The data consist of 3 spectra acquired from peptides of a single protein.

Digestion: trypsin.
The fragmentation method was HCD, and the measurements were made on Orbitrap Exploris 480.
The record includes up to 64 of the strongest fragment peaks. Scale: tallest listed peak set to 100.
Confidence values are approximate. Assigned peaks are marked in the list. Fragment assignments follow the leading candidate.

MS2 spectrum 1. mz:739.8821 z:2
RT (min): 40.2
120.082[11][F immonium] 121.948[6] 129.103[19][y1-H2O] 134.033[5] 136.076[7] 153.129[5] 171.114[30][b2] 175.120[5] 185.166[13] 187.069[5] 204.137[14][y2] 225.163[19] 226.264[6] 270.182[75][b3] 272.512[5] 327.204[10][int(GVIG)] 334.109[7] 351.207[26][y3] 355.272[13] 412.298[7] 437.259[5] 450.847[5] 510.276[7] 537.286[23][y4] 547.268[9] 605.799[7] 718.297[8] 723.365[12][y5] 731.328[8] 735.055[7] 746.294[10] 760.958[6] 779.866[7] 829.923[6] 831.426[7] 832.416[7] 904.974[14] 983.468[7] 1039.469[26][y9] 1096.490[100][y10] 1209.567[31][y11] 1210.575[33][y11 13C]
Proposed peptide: LGVIGGGSDWWFGK
Confidence: almost certain

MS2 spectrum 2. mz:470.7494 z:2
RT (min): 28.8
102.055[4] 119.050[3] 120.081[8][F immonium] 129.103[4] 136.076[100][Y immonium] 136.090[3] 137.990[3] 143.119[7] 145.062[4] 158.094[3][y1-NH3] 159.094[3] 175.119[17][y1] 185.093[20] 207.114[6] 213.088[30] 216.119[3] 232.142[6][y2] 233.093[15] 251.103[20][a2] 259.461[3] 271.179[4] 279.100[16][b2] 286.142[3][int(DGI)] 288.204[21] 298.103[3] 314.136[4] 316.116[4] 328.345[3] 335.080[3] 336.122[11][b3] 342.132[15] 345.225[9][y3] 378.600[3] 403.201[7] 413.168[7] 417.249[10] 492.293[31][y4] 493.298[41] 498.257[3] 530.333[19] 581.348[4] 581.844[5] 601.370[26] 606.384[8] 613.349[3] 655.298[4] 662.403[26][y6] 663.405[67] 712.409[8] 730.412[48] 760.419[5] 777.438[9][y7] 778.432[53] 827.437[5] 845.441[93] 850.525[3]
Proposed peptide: YDGIFLGR
Confidence: almost certain

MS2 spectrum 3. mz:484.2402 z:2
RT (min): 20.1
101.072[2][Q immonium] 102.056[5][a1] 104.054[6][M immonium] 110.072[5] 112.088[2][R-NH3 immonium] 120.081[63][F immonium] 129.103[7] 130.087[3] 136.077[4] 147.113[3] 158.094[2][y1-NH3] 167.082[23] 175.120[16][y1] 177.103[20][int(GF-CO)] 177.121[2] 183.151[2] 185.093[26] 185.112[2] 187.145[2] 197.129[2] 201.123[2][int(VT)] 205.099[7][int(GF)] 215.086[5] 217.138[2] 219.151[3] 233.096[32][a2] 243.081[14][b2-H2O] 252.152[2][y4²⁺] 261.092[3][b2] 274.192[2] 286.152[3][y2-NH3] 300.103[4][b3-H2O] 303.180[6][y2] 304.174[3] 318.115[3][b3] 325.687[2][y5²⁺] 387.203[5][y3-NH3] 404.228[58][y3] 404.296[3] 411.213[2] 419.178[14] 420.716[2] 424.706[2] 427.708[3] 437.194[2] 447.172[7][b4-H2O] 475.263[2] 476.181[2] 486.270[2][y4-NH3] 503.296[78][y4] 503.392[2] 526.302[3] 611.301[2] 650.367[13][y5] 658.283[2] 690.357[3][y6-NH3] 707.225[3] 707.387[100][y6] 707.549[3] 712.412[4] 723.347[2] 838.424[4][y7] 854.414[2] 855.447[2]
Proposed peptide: EMGFVTQR
Confidence: almost certain

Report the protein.
Glycosyl transferase (C3Y92_01145, A0A4P6HG49, Solidesulfovibrio carbinolicus).

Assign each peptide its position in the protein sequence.
YDGIFLGR (219-226), LGVIGGGSDWWFGK (252-265), EMGFVTQR (387-394).

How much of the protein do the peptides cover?
30 of 394 residues, which is 8%.